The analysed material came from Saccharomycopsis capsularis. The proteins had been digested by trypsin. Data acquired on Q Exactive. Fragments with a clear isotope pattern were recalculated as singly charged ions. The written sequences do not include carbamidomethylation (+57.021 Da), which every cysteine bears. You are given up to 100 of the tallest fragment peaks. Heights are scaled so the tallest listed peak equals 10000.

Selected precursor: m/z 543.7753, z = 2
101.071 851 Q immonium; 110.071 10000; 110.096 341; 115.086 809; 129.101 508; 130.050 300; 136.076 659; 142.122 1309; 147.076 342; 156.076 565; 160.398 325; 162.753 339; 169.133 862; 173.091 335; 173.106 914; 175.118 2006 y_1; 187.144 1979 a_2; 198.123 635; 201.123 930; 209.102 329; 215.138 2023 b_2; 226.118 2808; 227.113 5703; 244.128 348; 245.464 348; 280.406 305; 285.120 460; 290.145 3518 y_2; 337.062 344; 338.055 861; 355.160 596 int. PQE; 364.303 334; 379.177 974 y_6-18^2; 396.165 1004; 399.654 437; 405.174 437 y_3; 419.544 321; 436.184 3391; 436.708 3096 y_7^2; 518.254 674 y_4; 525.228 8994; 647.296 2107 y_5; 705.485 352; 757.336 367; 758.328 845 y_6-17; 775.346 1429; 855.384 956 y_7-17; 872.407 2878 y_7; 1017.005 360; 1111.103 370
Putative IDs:
1. LTPQEIDDR - 99%
Monoisotopic mass: 1085.5353 Da
Matched intensity: 32%
Bond coverage: 6 of 8
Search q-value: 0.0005
Protein match: Proteasome core particle subunit alpha 2 (DASC09_019060, A0AAV5QIS3)
Order taken from the database: L1-T2, P3-Q4